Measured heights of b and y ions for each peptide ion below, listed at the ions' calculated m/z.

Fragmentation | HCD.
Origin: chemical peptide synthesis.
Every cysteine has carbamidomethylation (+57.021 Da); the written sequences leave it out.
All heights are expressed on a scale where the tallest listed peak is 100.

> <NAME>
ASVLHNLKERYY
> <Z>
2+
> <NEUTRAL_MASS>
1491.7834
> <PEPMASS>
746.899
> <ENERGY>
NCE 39
peak_mz|norm. int.|annotation
159.08|20.1|b2
182.08|9.3|y1
258.14|20.3|b3
345.14|9.6|y2
371.23|6.5|b4
501.25|31.7|y3
508.29|7.9|b5
561.79|30.4|y8 2+
622.33|11.5|b6
630.29|21.8|y4
758.38|37.4|y5
871.47|47.8|y6
985.51|100.0|y7
1122.57|70.1|y8
1235.65|20.7|y9

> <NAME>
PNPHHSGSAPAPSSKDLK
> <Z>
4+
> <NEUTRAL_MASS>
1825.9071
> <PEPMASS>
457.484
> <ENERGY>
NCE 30
peak_mz|norm. int.|annotation
147.11|57.7|y1
212.10|51.7|b2
260.20|53.5|y2
364.17|7.9|b7 2+
375.22|9.3|y3
387.72|39.3|y7 2+
407.68|20.0|b8 2+
443.20|100.0|b9 2+
446.21|13.4|b4
471.77|18.4|y9 2+
527.25|16.9|b11 2+
590.35|15.3|y5
677.38|26.5|y6
774.44|66.5|y7
814.36|13.0|b8
845.47|14.9|y8
885.40|16.9|b9

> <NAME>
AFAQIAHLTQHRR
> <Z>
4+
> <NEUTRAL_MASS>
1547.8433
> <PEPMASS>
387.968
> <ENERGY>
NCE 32
peak_mz|norm. int.|annotation
175.12|64.9|y1
219.11|24.9|b2
290.15|4.9|b3
316.51|10.0|y7 3+
340.19|6.6|y8 3+
370.20|20.4|b7 2+
405.74|17.3|y6 2+
474.27|36.3|y7 2+
509.79|100.0|y8 2+
566.33|95.7|y9 2+
630.36|18.4|y10 2+
665.88|10.7|y11 2+

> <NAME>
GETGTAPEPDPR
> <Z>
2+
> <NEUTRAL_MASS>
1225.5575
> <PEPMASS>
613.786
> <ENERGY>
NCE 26
peak_mz|norm. int.|annotation
175.12|1.4|y1
187.07|8.3|b2
272.17|87.9|y2
288.12|5.8|b3
345.14|1.8|b4
355.68|3.9|y6 2+
387.20|0.2|y3
391.20|1.6|y7 2+
441.72|0.2|y8 2+
446.19|5.7|b5
470.23|0.4|y9 2+
484.25|9.8|y4
517.23|17.8|b6
520.75|5.8|y10 2+
613.29|5.9|y5
710.35|100.0|y6
743.32|3.1|b8
781.38|20.9|y7
882.43|7.1|y8
939.45|10.8|y9
955.40|7.5|b10
1040.50|4.7|y10

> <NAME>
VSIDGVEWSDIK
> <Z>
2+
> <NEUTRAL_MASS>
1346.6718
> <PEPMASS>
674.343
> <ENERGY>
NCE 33
peak_mz|norm. int.|annotation
147.11|13.4|y1
187.11|47.8|b2
260.20|26.0|y2
300.19|1.4|b3
375.22|10.8|y3
415.22|8.1|b4
462.26|25.0|y4
472.24|5.9|b5
524.75|0.5|y9 2+
571.31|1.0|b6
581.29|1.8|y10 2+
648.34|35.2|y5
700.35|1.9|b7
777.38|52.3|y6
876.45|11.4|y7
933.47|60.7|y8
1048.49|100.0|y9
1088.49|0.6|b10
1161.58|27.1|y10
1248.61|28.7|y11

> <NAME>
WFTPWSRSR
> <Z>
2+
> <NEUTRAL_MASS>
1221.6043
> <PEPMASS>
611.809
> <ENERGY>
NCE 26
peak_mz|norm. int.|annotation
175.12|99.8|y1
334.15|39.6|b2
394.71|80.7|y6 2+
435.20|53.8|b3
445.24|100.0|y7 2+
518.77|19.2|y8 2+
788.42|74.6|y6
889.46|28.1|y7

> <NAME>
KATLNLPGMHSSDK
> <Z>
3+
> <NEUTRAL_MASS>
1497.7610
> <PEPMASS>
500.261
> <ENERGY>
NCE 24
peak_mz|norm. int.|annotation
147.11|12.9|y1
200.14|7.6|b2
264.66|4.8|b5 2+
287.14|11.5|y5 2+
301.19|2.6|b3
321.20|2.5|b6 2+
349.17|1.5|y3
352.66|3.4|y6 2+
369.73|0.8|b7 2+
414.27|6.2|b4
429.69|100.0|y8 2+
436.20|12.5|y4
486.23|9.4|y9 2+
528.31|35.5|b5
532.29|7.1|b10 2+
543.26|8.2|y10 2+
573.26|15.1|y5
575.81|3.6|b11 2+
599.80|6.7|y11 2+
619.32|1.1|b12 2+
641.40|33.4|b6
650.32|26.0|y12 2+
676.84|36.7|b13 2+
685.84|37.1|y13 2+
704.30|3.5|y6
761.32|22.6|y7
795.47|7.5|b8
858.38|86.8|y8
926.51|6.7|b9
971.46|3.7|y9
1085.50|4.0|y10

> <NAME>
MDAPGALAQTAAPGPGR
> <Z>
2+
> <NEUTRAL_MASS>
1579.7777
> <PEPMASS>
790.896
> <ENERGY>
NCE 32
peak_mz|norm. int.|annotation
175.12|4.0|y1
247.07|30.0|b2
318.11|14.0|b3
329.19|5.0|y3
386.21|6.3|y4
415.16|1.5|b4
472.19|5.0|b5
483.27|100.0|y5
543.22|5.6|b6
554.30|33.0|y6
555.31|5.5|y12 2+
625.34|29.2|y7
632.34|70.5|y14 2+
656.31|7.0|b7
667.86|10.7|y15 2+
726.39|43.1|y8
854.45|46.3|y9
925.48|81.2|y10
956.45|1.1|b10
1027.49|1.6|b11
1038.57|41.0|y11
1098.52|1.4|b12
1109.61|9.7|y12
1166.63|19.2|y13
1263.68|23.0|y14
1334.72|2.4|y15
1449.74|1.0|y16